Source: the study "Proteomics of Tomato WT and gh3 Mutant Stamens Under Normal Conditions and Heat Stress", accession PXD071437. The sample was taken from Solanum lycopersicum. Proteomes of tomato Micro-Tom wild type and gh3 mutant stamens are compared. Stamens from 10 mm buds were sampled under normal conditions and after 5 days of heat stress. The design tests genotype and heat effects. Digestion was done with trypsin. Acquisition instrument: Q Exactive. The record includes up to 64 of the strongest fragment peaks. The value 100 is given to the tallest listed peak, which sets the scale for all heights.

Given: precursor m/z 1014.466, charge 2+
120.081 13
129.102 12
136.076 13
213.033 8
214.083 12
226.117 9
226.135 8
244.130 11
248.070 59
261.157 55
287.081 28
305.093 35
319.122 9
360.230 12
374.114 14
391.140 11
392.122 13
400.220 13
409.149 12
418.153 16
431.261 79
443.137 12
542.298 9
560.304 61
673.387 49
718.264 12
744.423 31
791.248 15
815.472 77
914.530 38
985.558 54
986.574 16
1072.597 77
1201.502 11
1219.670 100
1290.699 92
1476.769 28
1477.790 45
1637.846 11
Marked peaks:
| m/z | ion |
|---|---|
| 1219.670 | y12 |
| 1290.699 | y13 |
| 431.261 | y4 |
| 815.472 | y8 |
| 1072.597 | y11 |
| 560.304 | y5 |
| 248.070 | b2 |
| 261.157 | y2 |
| 985.558 | y10 |
| 673.387 | y6 |
| 914.530 | y9 |
| 305.093 | b3 |
| 744.423 | y7 |
| 287.081 | b3-H2O |
| 1476.769 | y14 |
| 418.153 | int C[+57.0215]WA |
| 791.248 | b7-H2O |
| 374.114 | b4-H2O |
| 120.081 | imm F |
| 392.122 | b4 |
| 129.102 | y1-H2O |
| 244.130 | y2-NH3 |
| 542.298 | y5-H2O |
Candidates, best first:
- SC[+57.0215]GSC[+57.0215]WAFSAVAAIEGINK (confidence 99%)
Formula: C87H134N24O28S2
Calculated mass: 2026.9241 Da
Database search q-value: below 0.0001
Organism: Solanum lycopersicum
Measured neutral mass: 2026.917 Da
Order taken from the database: S1-C2, G16-I17, N18-K19